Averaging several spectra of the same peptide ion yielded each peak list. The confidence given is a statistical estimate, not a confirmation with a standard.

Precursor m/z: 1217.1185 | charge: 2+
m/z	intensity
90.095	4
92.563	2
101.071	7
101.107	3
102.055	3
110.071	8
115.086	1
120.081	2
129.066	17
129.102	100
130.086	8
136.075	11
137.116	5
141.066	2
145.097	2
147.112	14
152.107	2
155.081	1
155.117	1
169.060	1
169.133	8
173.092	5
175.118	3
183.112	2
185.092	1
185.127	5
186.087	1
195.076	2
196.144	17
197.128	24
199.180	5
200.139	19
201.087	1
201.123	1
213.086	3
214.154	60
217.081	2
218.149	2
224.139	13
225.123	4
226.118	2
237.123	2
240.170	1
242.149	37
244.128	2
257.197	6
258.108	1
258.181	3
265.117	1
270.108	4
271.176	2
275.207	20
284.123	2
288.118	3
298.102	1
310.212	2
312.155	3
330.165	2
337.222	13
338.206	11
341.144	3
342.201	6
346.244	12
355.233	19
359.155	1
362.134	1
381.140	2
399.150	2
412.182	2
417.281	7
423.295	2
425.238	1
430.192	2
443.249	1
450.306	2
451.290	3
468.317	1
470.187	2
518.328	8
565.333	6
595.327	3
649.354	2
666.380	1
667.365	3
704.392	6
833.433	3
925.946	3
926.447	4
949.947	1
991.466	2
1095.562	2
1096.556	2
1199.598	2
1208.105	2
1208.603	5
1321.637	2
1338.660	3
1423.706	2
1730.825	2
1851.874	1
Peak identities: 147.112: y1 +K, 275.207: y2 +K, 346.244: y3 +A, 417.281: y4 +A, 518.328: y5 +T, 704.392: y7 +GE, 833.433: y8 +E, 1095.562: y10 +YV, 1423.706: y13 +GRD, 925.946: y16(2+) +TYY, 242.149: b2 +QI, 355.233: b3 +L, 468.317: b4 +L, 1338.660: b11, 129.102: y1-H2O, 130.086: y1-NH3, 257.197: y2-H2O, 258.181: y2-NH3, 224.139: b2-H2O, 225.123: b2-NH3, 337.222: b3-H2O, 338.206: b3-NH3, 450.306: b4-H2O, 451.290: b4-NH3, 565.333: b5-H2O, 666.380: b6-H2O, 667.365: b6-NH3, 1321.637: b11-NH3, 949.947: b16-NH3(2+), 101.071: a1, 214.154: a2, 1208.105: precursor-H2O(2+), 1208.603: precursor-NH3(2+), 145.097: internal TA-CO, 155.081: internal TA-H2O, 173.092: internal TA, 200.139: internal AK, 217.081: internal DT, 226.118: internal TAA-H2O, 237.123: internal TY-CO, 244.128: internal TAA, 265.117: internal TY, 270.108: internal GET-H2O, 271.176: internal AAK, 288.118: internal GET, 312.155: internal LDT-H2O, 330.165: internal LDT, 342.201: internal LLD, 359.155: internal GETA, 443.249: internal LLDT, 101.107: K immonium, 102.055: E immonium, 136.075: Y immonium, 926.447: y16(2+) M+1, 1096.556: y10 M+1
Ranking:
1. QILLDTYYGRDYVEGETAAKK, confident, 99%
Modified residues: none
Formula: C109H169N27O36
Monoisotopic mass: 2432.2224 Da
Backbone bonds with an ion: 13 of 20
Protein: Bifunctional aldehyde-alcohol dehydrogenase AdhE (adhE, P0A9Q7)
Residues: 856-876
Protein's organism: Escherichia coli
Stretches of unproven order: Q1-I2, T6-Y8, G9-D11, Y12-V13, G15-E16

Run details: The sample comes from Escherichia coli. Tandem mass spectra were obtained by HCD.